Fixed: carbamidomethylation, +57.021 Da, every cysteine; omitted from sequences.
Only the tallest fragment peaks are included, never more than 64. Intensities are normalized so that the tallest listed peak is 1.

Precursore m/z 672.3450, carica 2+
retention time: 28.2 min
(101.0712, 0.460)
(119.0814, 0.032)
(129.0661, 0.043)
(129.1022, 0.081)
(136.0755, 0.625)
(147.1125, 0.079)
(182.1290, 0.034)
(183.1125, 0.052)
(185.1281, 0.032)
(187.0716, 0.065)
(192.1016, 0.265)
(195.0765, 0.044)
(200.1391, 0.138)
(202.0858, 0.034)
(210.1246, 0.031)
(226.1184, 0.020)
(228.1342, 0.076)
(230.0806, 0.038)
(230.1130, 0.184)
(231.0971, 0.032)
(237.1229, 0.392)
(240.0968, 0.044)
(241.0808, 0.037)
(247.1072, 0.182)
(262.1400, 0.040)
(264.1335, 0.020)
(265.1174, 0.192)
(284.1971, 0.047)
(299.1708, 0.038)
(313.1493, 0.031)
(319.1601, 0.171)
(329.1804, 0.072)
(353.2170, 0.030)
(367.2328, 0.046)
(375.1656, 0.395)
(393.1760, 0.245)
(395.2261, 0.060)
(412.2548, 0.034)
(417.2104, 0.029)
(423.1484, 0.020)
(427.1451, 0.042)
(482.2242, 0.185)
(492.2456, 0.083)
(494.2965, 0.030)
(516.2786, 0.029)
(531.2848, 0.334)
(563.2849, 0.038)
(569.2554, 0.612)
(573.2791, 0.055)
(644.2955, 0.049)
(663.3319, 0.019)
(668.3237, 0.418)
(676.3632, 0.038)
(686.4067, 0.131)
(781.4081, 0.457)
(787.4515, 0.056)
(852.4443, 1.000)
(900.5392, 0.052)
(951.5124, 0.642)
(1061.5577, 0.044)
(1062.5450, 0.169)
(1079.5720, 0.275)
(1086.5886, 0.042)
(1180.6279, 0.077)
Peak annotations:
y1 147.11
y2 262.14
y3 319.16
y4 482.22
y5 569.26
y6 668.32
y7 781.41
y8 852.44
y9 951.51
y10 1079.57
y11 1180.63
b2 265.12
b3 393.18
b4 492.25
b5 563.28
b6 676.36
y1-H2O 129.10
y10-H2O 1061.56
y10-NH3 1062.55
y10-H2O²⁺ 531.28
b2-H2O 247.11
b3-H2O 375.17
a2 237.12
internal AL 185.13
internal QV-CO 200.14
internal QV 228.13
internal TQ 230.11
internal VAL 284.20
internal QVA 299.17
internal TQV 329.18
internal QVAL 412.25
internal SYGD 423.15
immonium Q 101.07
immonium Y 136.08
Peptide call: YTQVALVSYGDK
Confidence: confident, 99%
Molecular formula: C61H94N14O20 | Explained intensity: 84% | Bonds covered: 11 of 11 | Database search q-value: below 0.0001 | Species: Nezara viridula | Stretches of unproven order: none

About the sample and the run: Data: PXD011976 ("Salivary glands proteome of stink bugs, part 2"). Sample source (organism): Nezara viridula. The sample: material: salivary glands; sex and stage: mature female; extract: soluble protein extract, trypsin digest. The proteins were cleaved with trypsin. Which instrument? Q Exactive Plus.